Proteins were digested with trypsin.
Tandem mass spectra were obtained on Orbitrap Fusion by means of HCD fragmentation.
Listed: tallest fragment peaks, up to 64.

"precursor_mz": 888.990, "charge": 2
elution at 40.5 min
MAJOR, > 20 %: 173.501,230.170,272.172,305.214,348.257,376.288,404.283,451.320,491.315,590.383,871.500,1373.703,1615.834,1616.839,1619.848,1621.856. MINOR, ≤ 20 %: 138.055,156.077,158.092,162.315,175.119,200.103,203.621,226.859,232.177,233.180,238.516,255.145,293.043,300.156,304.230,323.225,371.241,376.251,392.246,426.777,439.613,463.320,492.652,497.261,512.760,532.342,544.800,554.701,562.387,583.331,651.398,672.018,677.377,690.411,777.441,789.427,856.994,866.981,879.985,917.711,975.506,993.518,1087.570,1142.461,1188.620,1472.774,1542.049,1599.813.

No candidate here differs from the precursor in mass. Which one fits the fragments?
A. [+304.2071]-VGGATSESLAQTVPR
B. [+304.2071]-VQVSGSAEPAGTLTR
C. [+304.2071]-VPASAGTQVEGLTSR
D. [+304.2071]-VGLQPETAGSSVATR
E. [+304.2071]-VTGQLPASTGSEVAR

Candidate A, [+304.2071]-VGGATSESLAQTVPR.

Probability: 0.99
Peak annotations:
ion	m/z
y1	175.119
y2	272.172
y3	371.241
y8	871.500
y10	1087.570
y11	1188.620
y14	1373.703
b1	404.283
b5	690.411
b6	777.441
b8	993.518
y1-NH3	158.092
y2-NH3	255.145
b8-H2O	975.506
a1	376.288
parent-H2O++	879.985
tag ion	305.214